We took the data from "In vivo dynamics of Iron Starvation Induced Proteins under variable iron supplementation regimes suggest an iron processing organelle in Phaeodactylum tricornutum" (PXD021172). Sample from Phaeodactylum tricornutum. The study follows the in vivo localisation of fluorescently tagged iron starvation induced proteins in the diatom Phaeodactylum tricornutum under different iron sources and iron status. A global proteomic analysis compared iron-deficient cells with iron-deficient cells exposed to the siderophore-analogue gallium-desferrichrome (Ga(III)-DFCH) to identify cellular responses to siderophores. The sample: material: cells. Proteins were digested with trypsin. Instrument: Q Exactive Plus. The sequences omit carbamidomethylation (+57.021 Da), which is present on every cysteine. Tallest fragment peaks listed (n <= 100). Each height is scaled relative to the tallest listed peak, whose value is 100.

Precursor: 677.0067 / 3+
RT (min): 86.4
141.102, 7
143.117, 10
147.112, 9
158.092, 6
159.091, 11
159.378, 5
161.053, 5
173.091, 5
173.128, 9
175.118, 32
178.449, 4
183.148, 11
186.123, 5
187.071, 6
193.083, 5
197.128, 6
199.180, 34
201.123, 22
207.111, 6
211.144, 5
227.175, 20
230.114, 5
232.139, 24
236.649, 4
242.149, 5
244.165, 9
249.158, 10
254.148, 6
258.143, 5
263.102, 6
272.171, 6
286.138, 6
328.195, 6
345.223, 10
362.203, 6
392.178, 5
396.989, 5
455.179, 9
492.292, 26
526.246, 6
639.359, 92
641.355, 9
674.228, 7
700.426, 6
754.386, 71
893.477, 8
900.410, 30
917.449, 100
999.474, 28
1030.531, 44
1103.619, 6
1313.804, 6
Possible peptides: {"ILADGGDSGNVLYDFFIGR": "high"}
Formula: C92H137N23O29
Calculated monoisotopic mass: 2027.9953 Da
Intensity explained: 69%
Neutral mass: 2027.998 Da
Residues whose order the peaks leave open: A3-N10
Peak labels: 175.118 (y1 +R) | 232.139 (y2 +G) | 345.223 (y3 +I) | 492.292 (y4 +F) | 639.359 (y5 +F) | 754.386 (y6 +D) | 917.449 (y7 +Y) | 1030.531 (y8 +L) | 227.175 (b2 +IL) | 900.410 (b10) | 999.474 (b11 +V) | 158.092 (y1-NH3) | 328.195 (y3-NH3) | 199.180 (a2) | 187.071 (int(AD)) | 263.102 (int(DF)) | 392.178 (int(LYD))